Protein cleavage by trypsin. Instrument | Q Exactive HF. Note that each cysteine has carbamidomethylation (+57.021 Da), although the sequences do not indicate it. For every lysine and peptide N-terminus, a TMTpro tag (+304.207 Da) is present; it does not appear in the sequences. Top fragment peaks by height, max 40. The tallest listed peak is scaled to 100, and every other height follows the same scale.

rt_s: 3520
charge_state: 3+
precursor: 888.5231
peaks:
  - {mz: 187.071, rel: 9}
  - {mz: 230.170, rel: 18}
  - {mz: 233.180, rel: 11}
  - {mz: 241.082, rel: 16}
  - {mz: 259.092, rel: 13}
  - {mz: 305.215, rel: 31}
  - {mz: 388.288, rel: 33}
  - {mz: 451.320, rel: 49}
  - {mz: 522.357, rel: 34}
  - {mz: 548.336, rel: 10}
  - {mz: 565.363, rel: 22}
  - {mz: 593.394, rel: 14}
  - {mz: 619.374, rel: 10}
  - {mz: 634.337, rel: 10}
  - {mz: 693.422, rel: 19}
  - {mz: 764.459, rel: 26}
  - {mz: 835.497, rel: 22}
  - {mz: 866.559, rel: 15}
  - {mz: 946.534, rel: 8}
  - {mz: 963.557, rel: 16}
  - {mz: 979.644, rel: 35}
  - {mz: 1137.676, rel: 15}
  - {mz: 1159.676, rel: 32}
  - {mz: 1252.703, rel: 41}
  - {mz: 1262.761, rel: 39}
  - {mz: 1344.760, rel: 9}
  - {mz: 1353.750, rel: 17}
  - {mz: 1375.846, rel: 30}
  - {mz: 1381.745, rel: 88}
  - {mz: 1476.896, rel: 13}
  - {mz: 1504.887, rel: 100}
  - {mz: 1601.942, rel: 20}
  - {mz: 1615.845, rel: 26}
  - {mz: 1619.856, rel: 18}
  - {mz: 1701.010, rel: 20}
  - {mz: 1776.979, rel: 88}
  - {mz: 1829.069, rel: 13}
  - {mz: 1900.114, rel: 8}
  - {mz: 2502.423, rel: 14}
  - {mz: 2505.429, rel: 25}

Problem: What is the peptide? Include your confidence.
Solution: {"EKLPGELEPVQAAQNK": "almost certain"}

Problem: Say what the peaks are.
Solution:
- 187.071: internal GE
- 305.215: whole tag
- 451.320: y1
- 548.336: y2-17
- 565.363: y2
- 693.422: y3
- 764.459: y4
- 835.497: y5
- 866.559: b2
- 946.534: y6-17
- 963.557: y6
- 979.644: b3
- 1159.676: y8
- 1262.761: b6
- 1375.846: b7
- 1476.896: a8
- 1504.887: b8
- 1601.942: b9
- 1701.010: b10
- 1829.069: b11
- 1900.114: b12

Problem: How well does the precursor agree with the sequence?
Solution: Since the calculated m/z is 888.5231, the error works out to 0.0 ppm.